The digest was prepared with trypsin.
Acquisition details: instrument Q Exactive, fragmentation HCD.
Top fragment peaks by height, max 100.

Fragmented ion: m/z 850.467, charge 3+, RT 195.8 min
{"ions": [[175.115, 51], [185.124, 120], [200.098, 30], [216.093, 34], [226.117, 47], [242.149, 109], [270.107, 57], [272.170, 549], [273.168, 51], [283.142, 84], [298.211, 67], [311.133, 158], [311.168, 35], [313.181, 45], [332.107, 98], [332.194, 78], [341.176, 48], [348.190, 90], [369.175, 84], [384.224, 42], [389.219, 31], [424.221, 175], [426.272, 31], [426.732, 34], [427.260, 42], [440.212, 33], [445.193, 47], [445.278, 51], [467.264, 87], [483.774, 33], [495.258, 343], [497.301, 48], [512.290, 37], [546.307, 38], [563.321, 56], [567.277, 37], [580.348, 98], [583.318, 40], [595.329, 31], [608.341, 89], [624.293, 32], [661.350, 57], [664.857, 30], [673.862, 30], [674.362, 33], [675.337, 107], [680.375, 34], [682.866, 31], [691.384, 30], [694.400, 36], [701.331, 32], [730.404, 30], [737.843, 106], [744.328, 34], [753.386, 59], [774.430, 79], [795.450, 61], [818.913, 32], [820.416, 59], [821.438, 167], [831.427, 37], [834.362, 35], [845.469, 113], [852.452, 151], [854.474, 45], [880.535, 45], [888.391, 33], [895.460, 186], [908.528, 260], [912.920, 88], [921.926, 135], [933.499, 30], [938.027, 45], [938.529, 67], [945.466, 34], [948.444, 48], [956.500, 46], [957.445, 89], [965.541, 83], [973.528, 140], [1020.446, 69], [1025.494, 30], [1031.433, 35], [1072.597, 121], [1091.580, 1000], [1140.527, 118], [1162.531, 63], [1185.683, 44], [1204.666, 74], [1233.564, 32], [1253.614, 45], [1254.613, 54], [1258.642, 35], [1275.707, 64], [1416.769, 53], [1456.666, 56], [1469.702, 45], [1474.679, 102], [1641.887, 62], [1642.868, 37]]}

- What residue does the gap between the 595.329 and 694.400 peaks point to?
  Subtraction gives 99.071, which matches the residue mass of valine (V) (99.068).

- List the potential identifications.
  VRNPGAVTLPQGSSLVQAIDLAGGTK
Est. probability: 0.99
Lower-ranked matches: none

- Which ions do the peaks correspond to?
  b_9 908.528, y_17(2+) 821.438, y_10 973.528, y_11 1072.597, y_9 845.469, y_8 774.430, y_17 1641.887, b_8 795.450, y_7 661.350, y_15 1416.769, y_10-17 956.500, a_9 880.535, y_12 1185.683, b_7 694.400, y_14(2+) 680.375, b_14-18(2+) isotope 674.362, b_8-18(2+) 389.219, b_6 595.329, b_14(2+) 682.866, b_14-18(2+) 673.862, b_15-18(2+) 730.404